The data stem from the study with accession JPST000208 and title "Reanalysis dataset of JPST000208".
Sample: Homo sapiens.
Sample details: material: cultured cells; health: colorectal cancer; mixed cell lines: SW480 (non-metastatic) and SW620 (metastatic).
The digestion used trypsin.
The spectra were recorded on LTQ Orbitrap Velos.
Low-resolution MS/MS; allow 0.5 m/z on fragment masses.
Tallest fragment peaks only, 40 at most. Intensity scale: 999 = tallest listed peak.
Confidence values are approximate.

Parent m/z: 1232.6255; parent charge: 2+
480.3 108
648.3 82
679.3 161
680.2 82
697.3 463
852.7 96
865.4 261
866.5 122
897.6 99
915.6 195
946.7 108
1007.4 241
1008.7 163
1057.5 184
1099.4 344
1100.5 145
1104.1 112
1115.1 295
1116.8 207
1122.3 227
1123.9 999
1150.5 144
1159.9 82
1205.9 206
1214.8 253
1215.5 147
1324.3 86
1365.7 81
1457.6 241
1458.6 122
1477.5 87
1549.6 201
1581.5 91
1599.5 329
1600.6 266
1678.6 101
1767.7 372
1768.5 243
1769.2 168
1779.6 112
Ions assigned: 697.3 = y7, 865.4 = y9 +PA, 1007.4 = y11 +AA, 1122.3 = y12 +D, 1365.7 = y14 +KD, 1549.6 = y16 +LA, 1099.4 = b10, 1457.6 = b13 +KDD, 1599.5 = b15 +AA, 1767.7 = b17 +PA, 1123.9 = b22^2+, 679.3 = y7-H2O, 1581.5 = b15-H2O, 1678.6 = y17 or b16-H2O, 866.5 = y9 13C, 1100.5 = b10 13C, 1458.6 = b13 13C, 1600.6 = b15 13C, 1768.5 = b17 13C
Best hit: FIESAHTELAKDDAAPAPPVADAK, fairly high
Formula: C109H170N28O37 | Calculated monoisotopic mass: 2463.2282 Da | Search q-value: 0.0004 | Source protein: A-kinase anchor protein 1, mitochondrial (AKAP1, Q92667) | Precursor neutral mass: 2463.236 Da | Order not shown by the fragments: F1-E8, L9-A10, K11-D12, P16-A17, P18-D22, A23-K24